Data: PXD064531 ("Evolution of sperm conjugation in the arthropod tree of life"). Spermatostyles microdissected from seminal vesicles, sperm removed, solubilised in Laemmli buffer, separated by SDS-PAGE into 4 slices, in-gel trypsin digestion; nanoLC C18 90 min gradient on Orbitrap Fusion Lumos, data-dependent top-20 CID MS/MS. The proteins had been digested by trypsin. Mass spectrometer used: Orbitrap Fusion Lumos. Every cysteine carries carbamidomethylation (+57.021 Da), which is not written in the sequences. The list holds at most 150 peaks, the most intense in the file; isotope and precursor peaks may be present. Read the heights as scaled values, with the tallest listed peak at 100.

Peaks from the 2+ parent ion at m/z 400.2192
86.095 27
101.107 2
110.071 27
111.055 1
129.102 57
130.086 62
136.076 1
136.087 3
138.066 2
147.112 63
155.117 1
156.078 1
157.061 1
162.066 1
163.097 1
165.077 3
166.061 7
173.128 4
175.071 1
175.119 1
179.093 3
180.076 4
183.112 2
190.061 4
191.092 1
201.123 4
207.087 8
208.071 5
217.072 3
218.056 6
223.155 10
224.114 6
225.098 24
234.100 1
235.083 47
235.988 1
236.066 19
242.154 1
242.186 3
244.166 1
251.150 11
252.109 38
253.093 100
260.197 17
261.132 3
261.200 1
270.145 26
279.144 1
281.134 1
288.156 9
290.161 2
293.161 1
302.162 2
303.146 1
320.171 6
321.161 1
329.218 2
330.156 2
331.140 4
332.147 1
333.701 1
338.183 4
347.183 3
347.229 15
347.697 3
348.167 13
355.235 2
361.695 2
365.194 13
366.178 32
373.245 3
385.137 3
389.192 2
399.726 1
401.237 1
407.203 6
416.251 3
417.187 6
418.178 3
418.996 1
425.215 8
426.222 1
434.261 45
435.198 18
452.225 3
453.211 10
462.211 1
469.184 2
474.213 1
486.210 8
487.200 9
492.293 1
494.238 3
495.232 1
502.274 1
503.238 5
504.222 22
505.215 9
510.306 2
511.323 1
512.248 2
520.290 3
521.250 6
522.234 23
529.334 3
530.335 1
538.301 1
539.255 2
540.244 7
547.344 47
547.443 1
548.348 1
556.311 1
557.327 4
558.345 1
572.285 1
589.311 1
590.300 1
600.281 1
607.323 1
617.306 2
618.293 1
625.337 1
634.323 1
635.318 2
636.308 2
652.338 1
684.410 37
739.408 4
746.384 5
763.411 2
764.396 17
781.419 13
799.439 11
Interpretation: DHISSIK, probability 0.75
Peak annotations:
b2+ 253.093
y1+ 147.112
y1-NH3+ 130.086
y1-H2O+ 129.102
b2-H2O+ 235.083
y5+ 547.344
y4+ 434.261
y6+ 684.410
b3+ 366.178
immonium H 110.071
immonium L/I 86.095
ISS-H2O internal 270.145
a2+ 225.098
b5-H2O+ 522.234
b4-H2O+ 435.198
y2+ 260.197
y3+ 347.229
b3-H2O+ 348.167
HI internal 251.150
HI-CO internal 223.155
b4+ 453.211
ISS internal 288.156
a4+ 425.215
b5+ 540.244
a3+ 338.183
IS internal 201.123
IS-CO internal 173.128
y2-H2O+ 242.186
y4-H2O+ 416.251
y5-H2O+ 529.334
IS-H2O internal 183.112
b6-H2O+ 635.318
y3-H2O+ 329.218
immonium K 101.107
a5+ 512.248
ISSI internal 401.237
SS internal 175.071
y6-H2O++ 333.701
SS-H2O internal 157.061
y5-H2O+ isotope 530.335
y2+ isotope 261.200
y5+ isotope 548.348
a4+ isotope 426.222